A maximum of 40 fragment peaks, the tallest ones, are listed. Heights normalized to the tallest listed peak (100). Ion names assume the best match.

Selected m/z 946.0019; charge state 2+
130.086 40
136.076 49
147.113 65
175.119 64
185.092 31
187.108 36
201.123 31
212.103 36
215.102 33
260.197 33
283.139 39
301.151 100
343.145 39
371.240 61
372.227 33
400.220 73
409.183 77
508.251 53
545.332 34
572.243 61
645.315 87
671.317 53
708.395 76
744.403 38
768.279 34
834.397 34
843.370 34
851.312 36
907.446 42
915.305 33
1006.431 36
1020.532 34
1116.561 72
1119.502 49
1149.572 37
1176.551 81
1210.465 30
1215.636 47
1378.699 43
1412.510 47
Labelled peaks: y1-NH3 at 130.09, immonium Y at 136.08, y1 at 147.11, y2 at 260.20, b3-H2O at 283.14, b3 at 301.15, a4 at 372.23, b4 at 400.22, internal-VGDH at 409.18, y5 at 545.33, y6 at 708.40, y10 at 1116.56, y11 at 1215.64, y12 at 1378.70
Top candidate: GKDVLYVGDHVYGDILK
Certainty: almost certain, 99%
PTMs: none | Share of listed intensity explained: 41% | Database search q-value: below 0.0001 | Organism: Schistosoma mansoni | Observed mass: 1889.989 Da
Probable second peptide in the scan: ALADHHVYLEGTLLKPNMVTAGQAC(+57.02)K [z=3] - b5 at 508.25, b6 at 645.32, b8 at 907.45, b9 at 1020.53, b10 at 1149.57, y11 at 1176.55

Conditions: The sample under study is from Schistosoma mansoni. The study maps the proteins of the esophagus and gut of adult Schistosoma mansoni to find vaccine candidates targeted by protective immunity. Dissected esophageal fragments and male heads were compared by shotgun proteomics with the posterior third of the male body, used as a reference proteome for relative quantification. Sample conditions: material: male head; time: adult, 45 days after mouse infection; sex: male. The peptides come from proteins digested with trypsin.